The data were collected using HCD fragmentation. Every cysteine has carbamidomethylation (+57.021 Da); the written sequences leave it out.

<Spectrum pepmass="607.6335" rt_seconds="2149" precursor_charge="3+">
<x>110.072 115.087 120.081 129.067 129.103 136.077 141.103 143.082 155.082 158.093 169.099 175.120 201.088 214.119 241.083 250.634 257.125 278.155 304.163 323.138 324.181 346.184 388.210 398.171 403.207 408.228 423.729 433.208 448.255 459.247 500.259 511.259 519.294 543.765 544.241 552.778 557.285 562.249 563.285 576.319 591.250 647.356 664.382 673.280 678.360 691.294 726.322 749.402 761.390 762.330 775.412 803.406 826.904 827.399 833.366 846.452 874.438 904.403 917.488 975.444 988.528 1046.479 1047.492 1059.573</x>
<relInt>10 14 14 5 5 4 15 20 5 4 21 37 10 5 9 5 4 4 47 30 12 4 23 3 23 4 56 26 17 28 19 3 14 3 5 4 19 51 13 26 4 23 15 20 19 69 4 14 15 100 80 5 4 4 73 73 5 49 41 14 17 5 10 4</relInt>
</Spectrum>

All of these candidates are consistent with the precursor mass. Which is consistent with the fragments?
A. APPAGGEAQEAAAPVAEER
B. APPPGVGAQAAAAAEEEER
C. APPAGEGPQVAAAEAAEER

Answer: B (APPPGVGAQAAAAAEEEER).

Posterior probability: 0.98
Peak assignments: 115.087 internal AA-CO, 129.067 internal GA, 141.103 a2, 143.082 internal AA, 155.082 internal PG, 158.093 y1-NH3, 169.099 b2, 175.120 y1, 201.088 internal AE, 214.119 internal GVG, 257.125 internal GAQ, 304.163 y2, 408.228 internal PPGVG, 433.208 y3, 448.255 internal PPPGV, 519.294 b6, 544.241 y4-H2O, 562.249 y4, 576.319 b7, 647.356 b8, 673.280 y5-H2O, 691.294 y5, 762.330 y6, 775.412 b9, 826.904 y17++, 827.399 y17++ 13C, 833.366 y7, 846.452 b10, 904.403 y8, 917.488 b11, 975.444 y9, 988.528 b12, 1046.479 y10, 1059.573 b13